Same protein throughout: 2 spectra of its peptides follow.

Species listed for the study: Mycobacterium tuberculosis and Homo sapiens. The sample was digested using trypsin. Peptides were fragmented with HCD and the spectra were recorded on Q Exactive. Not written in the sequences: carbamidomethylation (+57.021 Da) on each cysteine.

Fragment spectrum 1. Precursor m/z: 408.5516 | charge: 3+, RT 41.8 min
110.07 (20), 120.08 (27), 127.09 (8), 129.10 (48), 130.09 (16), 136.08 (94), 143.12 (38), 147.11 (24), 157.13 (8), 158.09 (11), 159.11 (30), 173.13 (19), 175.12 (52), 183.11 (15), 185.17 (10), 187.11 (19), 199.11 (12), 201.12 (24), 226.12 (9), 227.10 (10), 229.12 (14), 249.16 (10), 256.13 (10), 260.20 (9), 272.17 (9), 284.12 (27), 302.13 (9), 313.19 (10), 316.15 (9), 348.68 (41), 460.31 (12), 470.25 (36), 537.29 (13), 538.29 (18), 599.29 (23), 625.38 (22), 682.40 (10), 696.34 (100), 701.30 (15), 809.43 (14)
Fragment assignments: 175.12: y1 +R, 470.25: y4 +SAH, 599.29: y5 +E, 696.34: y6 +P, 348.68: y6²⁺, 809.43: y7 +L, 229.12: b2 +LD, 316.15: b3 +S, 158.09: y1-NH3, 201.12: a2, 284.12: internal DSV-H2O, 302.13: internal DSV, 110.07: H immonium
First choice: LDSVLPESAHR (99%)

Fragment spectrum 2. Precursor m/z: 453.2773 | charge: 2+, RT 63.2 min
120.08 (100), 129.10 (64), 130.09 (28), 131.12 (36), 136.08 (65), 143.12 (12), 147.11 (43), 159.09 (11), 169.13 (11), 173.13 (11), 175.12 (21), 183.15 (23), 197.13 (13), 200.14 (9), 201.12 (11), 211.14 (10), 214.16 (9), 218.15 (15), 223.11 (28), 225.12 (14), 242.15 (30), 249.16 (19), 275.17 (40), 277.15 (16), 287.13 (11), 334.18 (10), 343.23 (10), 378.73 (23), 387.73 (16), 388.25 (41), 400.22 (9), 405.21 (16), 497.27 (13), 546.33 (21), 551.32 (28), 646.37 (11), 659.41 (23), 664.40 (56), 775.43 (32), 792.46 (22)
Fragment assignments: 147.11: y1 +K, 218.15: y2 +A, 275.17: y3 +G, 388.25: y4 +L, 551.32: y5 +Y, 664.40: y6 +L, 792.46: y7 +Q, 242.15: b2 +IQ, 129.10: y1-H2O, 130.09: y1-NH3, 200.14: y2-H2O, 201.12: y2-NH3, 775.43: y7-NH3, 225.12: b2-NH3, 214.16: a2, 249.16: internal LY-CO, 277.15: internal LY, 334.18: internal YLG, 405.21: internal QLY, 136.08: Y immonium
First choice: IQLYLGAK (99%)

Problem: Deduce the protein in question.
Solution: BPI fold-containing family B member 1 (BPIFB1, Q8TDL5, Homo sapiens).

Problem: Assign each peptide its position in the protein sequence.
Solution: IQLYLGAK (244-251), LDSVLPESAHR (306-316).

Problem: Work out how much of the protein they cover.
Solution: Residue count: 19 covered of 484 total (4%).